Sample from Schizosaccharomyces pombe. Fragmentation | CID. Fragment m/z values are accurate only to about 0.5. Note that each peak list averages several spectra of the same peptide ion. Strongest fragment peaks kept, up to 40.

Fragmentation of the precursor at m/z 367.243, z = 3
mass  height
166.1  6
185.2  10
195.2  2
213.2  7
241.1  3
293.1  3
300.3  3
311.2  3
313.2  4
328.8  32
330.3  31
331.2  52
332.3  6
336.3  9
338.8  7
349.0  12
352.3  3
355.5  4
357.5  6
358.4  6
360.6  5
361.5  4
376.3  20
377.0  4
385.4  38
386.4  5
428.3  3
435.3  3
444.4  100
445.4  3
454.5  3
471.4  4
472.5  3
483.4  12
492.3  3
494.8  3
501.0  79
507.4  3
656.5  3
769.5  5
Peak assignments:
- y2, 331.2
- y3, 444.4
- b5²⁺, 300.3
- b6, 656.5
- b6²⁺, 328.8
- b7, 769.5
- b7²⁺, 385.4
- y2-H2O, 313.2
- b7-H2O²⁺, 376.3
- y3 M+1, 445.4
Possible sequences: {"KIILMGLRR": "50%"}